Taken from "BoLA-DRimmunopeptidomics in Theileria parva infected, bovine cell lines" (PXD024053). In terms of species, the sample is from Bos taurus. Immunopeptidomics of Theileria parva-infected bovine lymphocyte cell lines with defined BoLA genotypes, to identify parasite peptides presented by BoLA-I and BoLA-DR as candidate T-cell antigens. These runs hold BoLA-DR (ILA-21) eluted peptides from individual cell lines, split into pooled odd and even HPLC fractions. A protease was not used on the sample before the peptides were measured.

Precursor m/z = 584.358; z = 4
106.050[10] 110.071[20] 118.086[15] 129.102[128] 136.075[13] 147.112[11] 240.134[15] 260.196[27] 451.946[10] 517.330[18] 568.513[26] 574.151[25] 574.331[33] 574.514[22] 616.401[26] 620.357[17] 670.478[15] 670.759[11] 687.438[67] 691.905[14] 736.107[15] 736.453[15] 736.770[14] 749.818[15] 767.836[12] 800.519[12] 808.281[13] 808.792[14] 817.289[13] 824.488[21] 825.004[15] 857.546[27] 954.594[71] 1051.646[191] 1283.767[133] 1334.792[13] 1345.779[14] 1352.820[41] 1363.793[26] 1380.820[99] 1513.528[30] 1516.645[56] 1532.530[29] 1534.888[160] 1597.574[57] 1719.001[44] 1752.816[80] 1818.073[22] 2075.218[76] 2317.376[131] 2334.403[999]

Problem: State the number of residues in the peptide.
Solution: 21 amino acid residues.

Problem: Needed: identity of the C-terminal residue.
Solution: Lysine, symbol K.

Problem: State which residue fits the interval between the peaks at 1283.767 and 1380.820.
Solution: Gap of 97.053 observed, consistent with residue mass 97.053 for proline (P).

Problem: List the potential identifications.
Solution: KEKAEKLKQSLPPGLAVKELK
Confidence in the match: 99%

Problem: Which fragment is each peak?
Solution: 2334.40 is precursor, 1051.65 is y10, 1534.89 is b14, 1283.77 is b11, 129.10 is y1-H2O, 1380.82 is b12, 2075.22 is b19, 954.59 is y9, 687.44 is y6, 1719.00 is b16, 1352.82 is a12, 857.55 is y8, 260.20 is y2, 616.40 is y5, 1363.79 is b12-NH3, 1818.07 is b17, 824.49 is b15^2, 517.33 is y4, 736.11 is y20^3, 240.13 is b2-H2O, 800.52 is y7, 147.11 is y1